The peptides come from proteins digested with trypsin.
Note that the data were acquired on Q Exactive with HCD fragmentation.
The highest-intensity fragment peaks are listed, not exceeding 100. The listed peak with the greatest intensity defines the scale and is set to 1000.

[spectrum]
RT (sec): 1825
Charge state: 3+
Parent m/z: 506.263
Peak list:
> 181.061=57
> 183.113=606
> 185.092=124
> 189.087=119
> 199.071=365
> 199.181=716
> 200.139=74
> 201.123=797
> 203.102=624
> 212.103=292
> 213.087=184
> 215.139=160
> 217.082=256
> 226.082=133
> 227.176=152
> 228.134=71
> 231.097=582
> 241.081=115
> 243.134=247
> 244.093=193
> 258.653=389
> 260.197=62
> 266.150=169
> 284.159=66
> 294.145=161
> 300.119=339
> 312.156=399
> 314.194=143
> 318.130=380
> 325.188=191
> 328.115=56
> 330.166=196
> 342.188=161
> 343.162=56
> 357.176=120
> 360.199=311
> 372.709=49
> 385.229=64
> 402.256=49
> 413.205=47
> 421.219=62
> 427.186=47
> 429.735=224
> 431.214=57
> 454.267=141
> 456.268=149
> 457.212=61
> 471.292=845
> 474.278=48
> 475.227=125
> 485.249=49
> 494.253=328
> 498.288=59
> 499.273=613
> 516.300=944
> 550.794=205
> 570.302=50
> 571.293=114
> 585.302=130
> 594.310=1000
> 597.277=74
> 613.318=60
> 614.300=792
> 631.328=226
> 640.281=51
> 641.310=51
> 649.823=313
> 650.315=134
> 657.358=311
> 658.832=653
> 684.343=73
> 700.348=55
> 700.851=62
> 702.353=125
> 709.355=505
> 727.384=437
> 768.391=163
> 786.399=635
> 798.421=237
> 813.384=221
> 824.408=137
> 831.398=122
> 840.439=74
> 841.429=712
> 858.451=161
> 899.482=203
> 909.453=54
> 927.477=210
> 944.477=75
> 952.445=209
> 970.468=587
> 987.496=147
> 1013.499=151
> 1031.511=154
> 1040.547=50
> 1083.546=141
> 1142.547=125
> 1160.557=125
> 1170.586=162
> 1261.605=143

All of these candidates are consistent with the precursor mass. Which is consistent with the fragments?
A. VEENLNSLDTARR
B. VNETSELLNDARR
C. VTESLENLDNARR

C, VTESLENLDNARR. Match counts for b and y ions: 2 for A, 5 for B and 15 for C.

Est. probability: 0.99
Matched peaks: y3 402.26, y4 516.30, y4(2+) 258.65, y5 631.33, y6(2+) 372.71, y7 858.45, y7(2+) 429.74, y8 987.50, y8(2+) 494.25, y9(2+) 550.79, y10(2+) 594.31, y11(2+) 658.83, y12(2+) 709.36, b2 201.12, b3 330.17, y2-NH3 314.19, y3-NH3 385.23, y4-H2O 498.29, y4-NH3 499.27, y5-H2O 613.32, y5-NH3 614.30, y6-NH3 727.38, y7-H2O 840.44, y7-NH3 841.43, y7-NH3(2+) 421.22, y8-NH3 970.47, y8-H2O(2+) 485.25, y9-NH3 1083.55, y10-NH3 1170.59, y10-H2O(2+) 585.30, y11-H2O(2+) 649.82, y11-NH3(2+) 650.32, y12-H2O(2+) 700.35, b2-H2O 183.11, b3-H2O 312.16, b6-H2O 641.31, int(ES-CO) 189.09, int(ES-H2O) 199.07, int(NL-CO) 200.14, int(TE-CO) 203.10, int(TE-H2O) 213.09, int(LE-CO) 215.14, int(ES) 217.08, int(EN-H2O) 226.08, int(NL) 228.13, int(TE) 231.10, int(LE) 243.13, int(EN) 244.09, int(TES-H2O) 300.12, int(TES) 318.13, int(NAR) 342.19, int(NLD) 343.16, int(LEN) 357.18, int(TESL) 431.21, int(DNAR) 457.21, y12-H2O(2+)+i 700.85